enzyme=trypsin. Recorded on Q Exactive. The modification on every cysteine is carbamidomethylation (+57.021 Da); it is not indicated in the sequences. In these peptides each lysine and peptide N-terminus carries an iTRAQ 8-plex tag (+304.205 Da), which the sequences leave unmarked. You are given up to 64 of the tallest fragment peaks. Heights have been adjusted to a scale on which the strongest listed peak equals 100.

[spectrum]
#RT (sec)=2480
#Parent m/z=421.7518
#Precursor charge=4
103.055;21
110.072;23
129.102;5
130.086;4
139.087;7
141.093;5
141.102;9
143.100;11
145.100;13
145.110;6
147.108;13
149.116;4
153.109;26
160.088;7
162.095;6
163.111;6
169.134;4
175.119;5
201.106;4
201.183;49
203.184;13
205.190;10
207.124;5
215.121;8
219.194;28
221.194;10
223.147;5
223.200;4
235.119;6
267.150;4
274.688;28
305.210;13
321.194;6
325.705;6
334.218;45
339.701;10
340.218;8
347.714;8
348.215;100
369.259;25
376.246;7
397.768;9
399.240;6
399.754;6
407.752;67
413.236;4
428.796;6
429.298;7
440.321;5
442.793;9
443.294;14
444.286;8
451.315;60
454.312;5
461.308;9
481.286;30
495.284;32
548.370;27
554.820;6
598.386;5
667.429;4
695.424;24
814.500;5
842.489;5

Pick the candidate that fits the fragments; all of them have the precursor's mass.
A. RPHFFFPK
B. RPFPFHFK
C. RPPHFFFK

A, RPHFFFPK. For the b and y ions, the match counts are 8 for A, 3 for B and 3 for C.

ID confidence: 99%
Peak identities: 110.072 immonium H, 274.688 y2²⁺, 305.210 tag ion, 339.701 b3-NH3²⁺, 348.215 b3²⁺, 413.236 b4-NH3²⁺, 451.315 y1, 461.308 b1, 495.284 b5²⁺, 548.370 y2, 667.429 a3, 695.424 b3, 814.500 a4, 842.489 b4